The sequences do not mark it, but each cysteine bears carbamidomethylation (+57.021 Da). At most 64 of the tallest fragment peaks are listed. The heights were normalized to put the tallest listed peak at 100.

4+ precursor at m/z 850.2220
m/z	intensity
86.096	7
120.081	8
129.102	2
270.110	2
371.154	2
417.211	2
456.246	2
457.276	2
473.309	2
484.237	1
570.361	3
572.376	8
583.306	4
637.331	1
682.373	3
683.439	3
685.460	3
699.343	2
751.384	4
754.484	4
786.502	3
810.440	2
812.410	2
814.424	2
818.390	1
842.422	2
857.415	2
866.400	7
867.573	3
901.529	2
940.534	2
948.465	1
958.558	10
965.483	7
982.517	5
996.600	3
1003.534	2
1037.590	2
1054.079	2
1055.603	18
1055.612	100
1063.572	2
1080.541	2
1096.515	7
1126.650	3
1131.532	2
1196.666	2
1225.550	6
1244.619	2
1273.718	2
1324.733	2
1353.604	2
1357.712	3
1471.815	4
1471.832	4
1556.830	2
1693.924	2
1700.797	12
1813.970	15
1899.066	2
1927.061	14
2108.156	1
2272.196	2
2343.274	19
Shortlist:
1. TNKIILALEAEQMTKEIPTFAPGDTIVVQVK, high
PTMs: none | Elemental formula: C153H257N37O47S | Theoretical neutral mass: 3396.8578 Da | Share of listed intensity explained: 71% | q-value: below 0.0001 | Protein match: Large ribosomal subunit protein bL19 (rplS, Q3KHJ1) | Position in protein: 2-32 | Neutral mass: 3396.859 Da | Order not fixed by the main ion series: T1-I4, A10-E11, M13-T14, K15-E16, P18-T19, V28-K31
Interpreted peaks:
imm(L/I): 86.10
imm(F): 120.08
y1-18: 129.10
internal PGD: 270.11
internal PGDT: 371.15
internal PTFA: 417.21
b4: 457.28
y4: 473.31
internal PGDTI: 484.24
b5: 570.36
y5: 572.38
internal PGDTIV: 583.31
b6: 683.44
y6: 685.46
b7: 754.48
y7: 786.50
b8: 867.57
y8: 901.53
y9-18: 940.53
y9: 958.56
b9: 996.60
b18-18^2: 1003.53
y10-18: 1037.59
b19-18^2: 1054.08
y10: 1055.61
y11: 1126.65
b11: 1196.67
y12: 1273.72
b12: 1324.73
y13-17: 1357.71
y14: 1471.82
b14: 1556.83
b16: 1813.97
a17: 1899.07
b17: 1927.06
b19-17: 2108.16
b20: 2272.20
b21: 2343.27

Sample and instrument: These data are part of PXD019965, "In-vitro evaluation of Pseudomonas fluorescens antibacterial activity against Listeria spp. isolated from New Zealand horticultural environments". The sample derives from Pseudomonas fluorescens. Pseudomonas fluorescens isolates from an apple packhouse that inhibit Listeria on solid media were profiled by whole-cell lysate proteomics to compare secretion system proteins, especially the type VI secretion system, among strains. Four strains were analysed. Sample details: material: cells; medium: BHI broth; time: 24 h growth; extract: whole-cell lysate, tryptic digest. Digestion of the proteins employed trypsin. Which instrument? TripleTOF 6600.